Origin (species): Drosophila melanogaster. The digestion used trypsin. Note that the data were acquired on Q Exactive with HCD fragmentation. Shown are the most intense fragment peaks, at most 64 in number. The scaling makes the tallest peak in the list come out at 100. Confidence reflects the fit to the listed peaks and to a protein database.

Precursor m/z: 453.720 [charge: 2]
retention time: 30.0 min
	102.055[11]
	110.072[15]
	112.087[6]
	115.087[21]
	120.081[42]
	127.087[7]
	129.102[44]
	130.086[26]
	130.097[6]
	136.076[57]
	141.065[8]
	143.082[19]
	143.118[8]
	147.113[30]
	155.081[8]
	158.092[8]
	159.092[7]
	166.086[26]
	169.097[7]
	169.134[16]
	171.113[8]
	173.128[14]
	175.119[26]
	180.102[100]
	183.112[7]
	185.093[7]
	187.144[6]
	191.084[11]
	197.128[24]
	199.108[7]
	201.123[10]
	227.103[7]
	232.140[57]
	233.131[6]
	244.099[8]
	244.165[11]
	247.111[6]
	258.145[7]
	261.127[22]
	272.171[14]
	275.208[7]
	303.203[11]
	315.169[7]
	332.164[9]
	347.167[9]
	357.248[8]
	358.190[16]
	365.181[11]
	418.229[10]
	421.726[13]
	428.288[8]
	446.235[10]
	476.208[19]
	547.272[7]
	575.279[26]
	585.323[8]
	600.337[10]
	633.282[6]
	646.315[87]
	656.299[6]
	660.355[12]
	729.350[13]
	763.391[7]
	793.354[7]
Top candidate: LM[+15.9949]AVEDGR
Estimated probability: 0.99
Modifications: oxidation on M2 | Molecular formula: C36H63N11O14S | Calculated monoisotopic mass: 905.4277 Da | From protein: Programmed cell death protein 4 (Pdcd4, Q9VY91) | Residues: 59-66 | Taxon: Drosophila melanogaster | Measured neutral mass: 905.425 Da
Interpreted peaks: y1 = 175.119, y2 = 232.140, y3 = 347.167, y4 = 476.208, y5 = 575.279, y6 = 646.315, y7 = 793.354, b2 = 261.127, b3 = 332.164, y1-NH3 = 158.092, y7-CH4SO = 729.350, b2-CH4SO = 197.128, a2 = 233.131, imm(E) = 102.055, imm(R-NH3) = 112.087